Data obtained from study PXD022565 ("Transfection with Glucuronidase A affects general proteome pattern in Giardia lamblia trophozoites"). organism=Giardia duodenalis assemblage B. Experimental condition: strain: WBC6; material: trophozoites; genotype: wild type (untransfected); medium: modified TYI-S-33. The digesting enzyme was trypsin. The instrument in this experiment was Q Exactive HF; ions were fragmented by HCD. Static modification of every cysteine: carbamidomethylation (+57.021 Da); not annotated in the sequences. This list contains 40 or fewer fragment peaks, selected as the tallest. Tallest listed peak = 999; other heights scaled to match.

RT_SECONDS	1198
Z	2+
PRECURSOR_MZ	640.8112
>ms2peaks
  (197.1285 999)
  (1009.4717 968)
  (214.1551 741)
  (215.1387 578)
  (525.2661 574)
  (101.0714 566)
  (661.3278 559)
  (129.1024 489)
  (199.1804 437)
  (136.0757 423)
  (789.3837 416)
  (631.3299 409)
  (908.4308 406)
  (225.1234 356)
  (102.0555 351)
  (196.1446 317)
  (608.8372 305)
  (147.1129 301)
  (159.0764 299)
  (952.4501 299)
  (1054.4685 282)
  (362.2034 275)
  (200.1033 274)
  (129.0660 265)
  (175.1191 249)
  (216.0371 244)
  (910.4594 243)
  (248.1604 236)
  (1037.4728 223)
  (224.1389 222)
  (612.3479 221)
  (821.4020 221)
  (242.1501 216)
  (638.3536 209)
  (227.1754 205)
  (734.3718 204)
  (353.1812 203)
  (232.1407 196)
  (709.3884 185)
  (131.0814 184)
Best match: SAIGYQSNEVGR
Reliability: 0.90
PTMs: none; Elemental formula: C53H85N17O20; Calculated mass: 1279.6157 Da; Explained intensity: 31%; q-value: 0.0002; Order not shown by the fragments: S1-A2, S7-V10
Peaks accounted for: 101.0714 = imm Q; 102.0555 = imm E; 131.0814 = a2; 136.0757 = imm Y; 159.0764 = b2; 175.1191 = y1; 232.1407 = y2; 661.3278 = y6; 789.3837 = y7; 952.4501 = y8; 1009.4717 = y9
Probably mixed in: QIQNSAIYNTK, charge 2, m/z 640.34; its peaks: 147.1129 = y1; 242.1501 = b2; 248.1604 = y2; 362.2034 = y3; 525.2661 = y4; 638.3536 = y5; 709.3884 = y6; 910.4594 = y8